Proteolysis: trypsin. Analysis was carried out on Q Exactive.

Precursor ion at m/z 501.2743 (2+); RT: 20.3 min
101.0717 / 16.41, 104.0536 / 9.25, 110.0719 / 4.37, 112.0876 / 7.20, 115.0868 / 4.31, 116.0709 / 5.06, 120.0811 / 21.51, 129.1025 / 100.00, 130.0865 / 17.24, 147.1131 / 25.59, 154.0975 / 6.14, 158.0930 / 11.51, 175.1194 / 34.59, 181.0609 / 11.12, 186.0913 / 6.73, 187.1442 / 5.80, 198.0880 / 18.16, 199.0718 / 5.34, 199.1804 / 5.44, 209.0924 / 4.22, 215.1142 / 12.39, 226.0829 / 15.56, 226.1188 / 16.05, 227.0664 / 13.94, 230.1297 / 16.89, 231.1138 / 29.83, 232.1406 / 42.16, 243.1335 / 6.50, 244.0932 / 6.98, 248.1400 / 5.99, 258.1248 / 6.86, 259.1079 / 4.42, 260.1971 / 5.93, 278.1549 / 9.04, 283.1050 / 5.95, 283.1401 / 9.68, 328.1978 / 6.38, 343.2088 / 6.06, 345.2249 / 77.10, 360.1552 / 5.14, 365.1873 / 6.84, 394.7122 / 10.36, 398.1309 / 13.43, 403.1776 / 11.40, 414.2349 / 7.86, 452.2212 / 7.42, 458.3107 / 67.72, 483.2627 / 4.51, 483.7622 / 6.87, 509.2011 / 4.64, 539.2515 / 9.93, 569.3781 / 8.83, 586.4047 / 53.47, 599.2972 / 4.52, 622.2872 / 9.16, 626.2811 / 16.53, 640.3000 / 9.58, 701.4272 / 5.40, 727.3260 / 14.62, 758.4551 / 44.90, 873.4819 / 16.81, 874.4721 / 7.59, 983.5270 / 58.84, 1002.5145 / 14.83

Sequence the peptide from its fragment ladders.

For precursor m/z 501.2743 and charge 2+: neutral mass 1000.534 Da.

y series (read from the C-terminus; start 19.018, water plus a proton):
y1 175.1194: +156.1016 = R
y2 232.1406: +57.0212 = G
y3 345.2249: +113.0843 = L/I
y4 458.3107: +113.0858 = L/I
y5 586.4047: +128.0940 = K
y6 701.4272: +115.0225 = D
y7 758.4551: +57.0279 = G
y8 873.4819: +115.0268 = D
The last y ion falls 128.06 short of MH+, which corresponds to Q

It matches QDGDKIIGR, which is 1000.530 Da by calculation. These steps cannot tell L from I.

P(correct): 0.99
What each peak is:
y1 +R	175.1194
y2 +G	232.1406
y3 +I	345.2249
y4 +I	458.3107
y5 +K	586.4047
y6 +D	701.4272
y7 +G	758.4551
y8 +D	873.4819
b2 +QD	244.0932
y1-NH3	158.0930
y2-NH3	215.1142
y3-NH3	328.1978
y5-NH3	569.3781
b2-H2O	226.0829
b2-NH3	227.0664
b3-H2O	283.1050
b4-H2O	398.1309
b6-NH3	640.3000
a1	101.0717
internal GDKI	414.2349
immonium R-NH3	112.0876
Probably mixed in: QFTSSSSMK, 2+, precursor 501.73. Ions: y1 147.1131, y2 278.1549, y3 365.1873, y4 452.2212, y5 539.2515, y6 626.2811, y7 727.3260